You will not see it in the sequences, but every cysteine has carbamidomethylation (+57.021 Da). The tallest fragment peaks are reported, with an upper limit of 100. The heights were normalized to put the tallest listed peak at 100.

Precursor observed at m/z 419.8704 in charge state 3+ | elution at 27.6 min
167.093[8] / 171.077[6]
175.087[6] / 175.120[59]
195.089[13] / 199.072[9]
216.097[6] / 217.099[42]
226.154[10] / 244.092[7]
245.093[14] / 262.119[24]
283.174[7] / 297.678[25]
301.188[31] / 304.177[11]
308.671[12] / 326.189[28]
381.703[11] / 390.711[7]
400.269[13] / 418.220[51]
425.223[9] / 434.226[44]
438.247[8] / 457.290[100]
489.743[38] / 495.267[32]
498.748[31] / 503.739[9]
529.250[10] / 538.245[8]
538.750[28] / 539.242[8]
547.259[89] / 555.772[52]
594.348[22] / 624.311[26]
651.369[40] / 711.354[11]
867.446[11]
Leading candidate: FNESEGHGPKR
Posterior probability: 99%
Mods: none | Calculated monoisotopic mass: 1256.5898 Da | Precursor error: -0.3 ppm | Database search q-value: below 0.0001 | Protein: Sulfotransferase family protein (SPO3318, Q5LN94) | Protein positions: 208-218 | Protein's organism: Ruegeria pomeroyi | Measured neutral mass: 1256.589 Da
Peak annotations:
175.120 y1
400.269 y3
457.290 y4
594.348 y5
297.678 y5 2+
651.369 y6
326.189 y6 2+
390.711 y7 2+
867.446 y8
434.226 y8 2+
498.748 y9 2+
555.772 y10 2+
262.119 b2
381.703 y7-H2O 2+
425.223 y8-H2O 2+
489.743 y9-H2O 2+
547.259 y10-NH3 2+
245.093 b2-NH3
167.093 internal GH-CO
195.089 internal GH
216.097 internal NE-CO
226.154 internal PK
244.092 internal NE

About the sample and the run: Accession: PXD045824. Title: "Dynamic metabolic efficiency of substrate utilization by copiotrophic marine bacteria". The study's record names Alteromonas macleodii and Ruegeria pomeroyi DSS-3. Sample conditions: strain: DSS-3; material: cells; medium: acetate. The proteins had been digested by trypsin. Analysis was carried out on Orbitrap Fusion.